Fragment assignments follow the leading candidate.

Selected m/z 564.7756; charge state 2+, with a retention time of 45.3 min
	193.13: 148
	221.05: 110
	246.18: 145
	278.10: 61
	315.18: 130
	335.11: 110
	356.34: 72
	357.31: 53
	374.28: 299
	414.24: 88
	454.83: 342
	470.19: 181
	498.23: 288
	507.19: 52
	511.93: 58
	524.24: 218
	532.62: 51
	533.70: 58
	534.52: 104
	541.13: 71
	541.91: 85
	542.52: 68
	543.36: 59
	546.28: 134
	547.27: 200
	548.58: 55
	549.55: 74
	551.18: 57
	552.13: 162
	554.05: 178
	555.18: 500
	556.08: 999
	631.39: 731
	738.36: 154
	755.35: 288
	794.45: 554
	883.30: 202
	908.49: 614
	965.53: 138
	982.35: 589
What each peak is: 246.18 -> y_2, 374.28 -> y_3, 631.39 -> y_5, 794.45 -> y_6, 908.49 -> y_7, 454.83 -> y_7^2, 221.05 -> b_2, 335.11 -> b_3, 498.23 -> b_4, 755.35 -> b_6, 883.30 -> b_7, 982.35 -> b_8, 356.34 -> y_3-18, 551.18 -> b_5-18, 738.36 -> b_6-17, 965.53 -> b_8-17, 193.13 -> a_2, 470.19 -> a_4, 556.08 -> p-18^2
Best hit: GYNYAWQVK (99%)
PTMs: none
Chemical formula: C54H73N13O14
Calculated mass: 1127.5400 Da
Mass error: -3.0 ppm
Cleavages seen: 6 of 8
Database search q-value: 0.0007
From protein: 4Fe-4S binding protein (boxA, A0A0P0EVZ7)
Location: 40-48
Protein's organism: Bacteroides thetaiotaomicron
Measured neutral mass: 1127.537 Da

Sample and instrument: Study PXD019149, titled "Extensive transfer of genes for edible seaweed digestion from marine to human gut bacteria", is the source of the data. Source organism: Bacteroides thetaiotaomicron. Bacteroides thetaiotaomicron strain 3731 was grown on seaweed-derived carrageenan or galactose as the sole carbon source, in triplicate. Soluble, secreted and membrane proteomes were enriched and analysed by LC-MS/MS to find proteins used in seaweed polysaccharide degradation. Experimental condition: strain: 3731. enzyme=trypsin. Measured on LTQ Orbitrap Classic (CID). The fragment scans are low resolution (about ±0.5 m/z).